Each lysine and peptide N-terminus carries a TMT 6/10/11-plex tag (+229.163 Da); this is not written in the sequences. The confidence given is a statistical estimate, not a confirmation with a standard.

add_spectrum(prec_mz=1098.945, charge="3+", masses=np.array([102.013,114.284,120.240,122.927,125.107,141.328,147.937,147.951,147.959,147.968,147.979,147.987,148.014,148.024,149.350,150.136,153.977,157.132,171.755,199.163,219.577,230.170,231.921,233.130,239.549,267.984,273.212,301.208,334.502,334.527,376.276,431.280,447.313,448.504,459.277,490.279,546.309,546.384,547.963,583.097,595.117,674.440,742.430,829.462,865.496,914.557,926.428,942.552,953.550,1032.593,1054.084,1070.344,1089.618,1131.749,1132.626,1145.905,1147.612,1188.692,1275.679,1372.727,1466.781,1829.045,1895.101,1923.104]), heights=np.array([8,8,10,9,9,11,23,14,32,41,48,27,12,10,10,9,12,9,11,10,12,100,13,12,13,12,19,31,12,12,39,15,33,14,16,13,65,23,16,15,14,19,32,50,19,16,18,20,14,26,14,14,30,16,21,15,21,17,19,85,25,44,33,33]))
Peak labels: 230.170 (whole tag), 273.212 (a1), 301.208 (b1), 376.276 (y1), 431.280 (a3), 447.313 (y2), 459.277 (b3), 546.309 (b4), 546.384 (y3), 674.440 (y4), 742.430 (b6), 829.462 (b7), 865.496 (y12++), 914.557 (a8), 942.552 (b8), 953.550 (b14-NH3++), 1032.593 (y7), 1054.084 (y15++), 1089.618 (b9), 1147.612 (y8), 1188.692 (b10), 1275.679 (y10), 1372.727 (y11), 1466.781 (b12), 1829.045 (y13), 1895.101 (a14), 1923.104 (b14)
Likeliest peptide: ATGSPVSIFVYDVKPGADEQTQVAK - 0.99
Chemical formula: C140[13C]12H243N32[15N]3O45; Theoretical neutral mass: 3293.8116 Da; Matched intensity: 60%; Cleavages seen: 18 of 24; From protein: N-terminal kinase-like protein (SCYL1, A0A8C0N3H9); Position in protein: 38-62; Taxon: Canis lupus

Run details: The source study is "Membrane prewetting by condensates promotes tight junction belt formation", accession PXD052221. Sample organism: Canis lupus familiaris. Sample details: strain: MDCK-II. For digestion, trypsin was used. Instrument for these spectra: Orbitrap Fusion Lumos.